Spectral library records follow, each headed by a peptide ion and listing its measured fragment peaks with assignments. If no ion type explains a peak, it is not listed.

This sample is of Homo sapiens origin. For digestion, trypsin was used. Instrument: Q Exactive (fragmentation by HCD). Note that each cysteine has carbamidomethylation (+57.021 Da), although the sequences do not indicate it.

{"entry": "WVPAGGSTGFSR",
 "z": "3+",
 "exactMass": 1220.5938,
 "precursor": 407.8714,
 "peak_mz": [120.081, 141.102, 158.092, 159.091, 169.097, 175.119, 226.118, 245.125, 258.160, 262.151, 283.140, 286.155, 466.241, 567.287, 768.366, 821.391, 839.406],
 "i": [370, 476, 102, 327, 277, 254, 112, 129, 999, 227, 196, 196, 661, 167, 179, 131, 183],
 "label": ["immonium F", "internal PA-CO", "y1-NH3", "immonium W", "internal PA", "y1", "internal PAG", "y2-NH3", "a2", "y2", "internal PAGG", "b2", "y4", "y5", "y8", "y9-H2O", "y9"]}
Reliability: very strong